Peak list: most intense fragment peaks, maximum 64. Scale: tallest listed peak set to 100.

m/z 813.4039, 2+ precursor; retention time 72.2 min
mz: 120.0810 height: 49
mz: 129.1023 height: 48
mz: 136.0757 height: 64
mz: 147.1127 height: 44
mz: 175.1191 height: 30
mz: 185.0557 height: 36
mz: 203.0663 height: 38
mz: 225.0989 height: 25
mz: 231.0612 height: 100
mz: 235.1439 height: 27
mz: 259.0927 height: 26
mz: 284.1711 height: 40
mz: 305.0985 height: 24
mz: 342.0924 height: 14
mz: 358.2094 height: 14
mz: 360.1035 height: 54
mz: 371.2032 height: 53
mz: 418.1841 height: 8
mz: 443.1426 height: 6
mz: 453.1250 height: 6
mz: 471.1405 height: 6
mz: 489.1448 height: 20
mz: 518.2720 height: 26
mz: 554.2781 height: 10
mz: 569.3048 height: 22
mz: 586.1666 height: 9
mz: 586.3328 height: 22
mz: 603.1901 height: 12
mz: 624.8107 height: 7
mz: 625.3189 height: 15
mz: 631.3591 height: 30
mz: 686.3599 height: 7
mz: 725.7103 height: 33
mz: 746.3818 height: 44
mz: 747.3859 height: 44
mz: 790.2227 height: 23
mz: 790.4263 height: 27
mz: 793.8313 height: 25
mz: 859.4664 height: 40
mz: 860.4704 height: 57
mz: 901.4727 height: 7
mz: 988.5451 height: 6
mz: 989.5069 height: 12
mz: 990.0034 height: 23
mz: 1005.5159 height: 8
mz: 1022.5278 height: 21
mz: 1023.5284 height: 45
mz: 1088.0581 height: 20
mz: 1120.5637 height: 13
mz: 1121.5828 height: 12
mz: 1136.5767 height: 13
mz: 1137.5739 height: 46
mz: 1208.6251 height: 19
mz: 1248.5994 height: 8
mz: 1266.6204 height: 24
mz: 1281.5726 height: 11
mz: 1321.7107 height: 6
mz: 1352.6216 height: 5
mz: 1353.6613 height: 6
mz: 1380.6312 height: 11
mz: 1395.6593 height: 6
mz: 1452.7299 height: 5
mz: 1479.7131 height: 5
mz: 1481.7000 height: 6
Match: [Acetyl]-MMLSTEGREGFVVK
ID confidence: 0.90
Close rivals: none found
PTMs: acetylation on the N-terminus; Molecular formula: C70H116N18O22S2; Calculated monoisotopic mass: 1624.7953 Da; Matched intensity: 16%; Bonds covered: 7 of 13; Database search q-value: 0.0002; Precursor neutral mass: 1624.793 Da
Fragment annotation:
| m/z | ion |
|---|---|
| 147.1127 | y1+ |
| 1121.5828 | y10+ |
| 1208.6251 | y11+ |
| 1321.7107 | y12+ |
| 1452.7299 | y13+ |
| 305.0985 | b2+ |
| 418.1841 | b3+ |
| 1281.5726 | b11+ |
| 1380.6312 | b12+ |
| 1479.7131 | b13+ |
| 129.1023 | y1-H2O+ |
| 120.0810 | F immonium |

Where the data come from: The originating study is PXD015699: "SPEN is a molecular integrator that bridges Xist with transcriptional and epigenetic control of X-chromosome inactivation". Taxon: Mus musculus. Sample details: material: nuclear extract; extract: GFP-trap immunoprecipitate. Digestion protease: trypsin. Instrument: Q Exactive HF-X; fragmentation: HCD.